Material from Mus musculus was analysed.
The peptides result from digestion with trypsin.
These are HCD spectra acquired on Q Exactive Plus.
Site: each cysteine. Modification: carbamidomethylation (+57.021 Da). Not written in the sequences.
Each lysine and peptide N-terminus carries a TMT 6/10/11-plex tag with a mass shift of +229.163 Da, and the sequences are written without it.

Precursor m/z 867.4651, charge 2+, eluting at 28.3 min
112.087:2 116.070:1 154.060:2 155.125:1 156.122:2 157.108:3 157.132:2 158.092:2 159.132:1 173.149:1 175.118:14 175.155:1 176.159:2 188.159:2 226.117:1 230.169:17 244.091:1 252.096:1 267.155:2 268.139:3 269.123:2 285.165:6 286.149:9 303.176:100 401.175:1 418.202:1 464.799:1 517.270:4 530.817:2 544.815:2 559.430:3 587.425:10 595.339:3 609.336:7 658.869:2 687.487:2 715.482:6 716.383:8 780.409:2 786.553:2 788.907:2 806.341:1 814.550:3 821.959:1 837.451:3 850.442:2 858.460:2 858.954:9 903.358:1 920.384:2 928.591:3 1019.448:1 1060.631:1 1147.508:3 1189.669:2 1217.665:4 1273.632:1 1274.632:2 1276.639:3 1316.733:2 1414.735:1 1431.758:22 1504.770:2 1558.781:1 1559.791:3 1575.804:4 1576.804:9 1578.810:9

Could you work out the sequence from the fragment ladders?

Precursor m/z = 867.4651, charge = 2+, neutral mass = 1732.916 Da.

y ions, from the C-terminus, starting at water plus a proton (19.018):
y1 175.118: +156.100 = R
y2 303.176: +128.058 = Q
y3 418.202: +115.026 = D
y4 517.270: +99.068 = V
y6 806.341: +289.071 = tentatively C(+57.02) + E, order unknown
y7 920.384: +114.043 = N
y8 1019.448: +99.064 = V
y9 1147.508: +128.060 = Q
Interval from the last y ion to the full peptide (MH+): 586.41 = K(+229.16) with the terminal +229.16

With a proton (1.007) as the starting point, the b ladder from the N-terminus reads:
b1 587.425: +586.418 = K(+229.16) with the terminal +229.16
b2 715.482: +128.057 = Q
b3 814.550: +99.068 = V
b4 928.591: +114.041 = N
b6 1217.665: +289.074 = tentatively C(+57.02) + E, order unknown
b7 1316.733: +99.068 = V
b8 1431.758: +115.025 = D
From the last b ion up to MH+ less water: 284.15 = tentatively Q + R, order unknown

That gives KQVN<gap 289.074>VDQR; these steps do not settle the rest.

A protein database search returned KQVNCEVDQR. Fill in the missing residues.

C(+57.02)E accounts for the 289.074 gap (calc. 289.073).
Peptide mass: 1732.930 Da (calculated).

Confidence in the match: almost certain
Peaks accounted for: 175.118 [y1]; 303.176 [y2]; 418.202 [y3]; 517.270 [y4]; 806.341 [y6]; 920.384 [y7]; 1019.448 [y8]; 1147.508 [y9]; 587.425 [b1]; 715.482 [b2]; 814.550 [b3]; 928.591 [b4]; 544.815 [b5^2+]; 1217.665 [b6]; 609.336 [b6^2+]; 1316.733 [b7]; 658.869 [b7^2+]; 1431.758 [b8]; 716.383 [b8^2+]; 780.409 [b9^2+]; 157.108 [y1-H2O]; 158.092 [y1-NH3]; 285.165 [y2-H2O]; 286.149 [y2-NH3]; 401.175 [y3-NH3]; 903.358 [y7-NH3]; 1414.735 [b8-NH3]; 559.430 [a1]; 687.487 [a2]; 786.553 [a3]; 1189.669 [a6]; 858.460 [precursor-H2O^2+]; 858.954 [precursor-NH3^2+]; 244.091 [int. DQ]; 112.087 [R-NH3 immonium]; 230.169 [tag ion]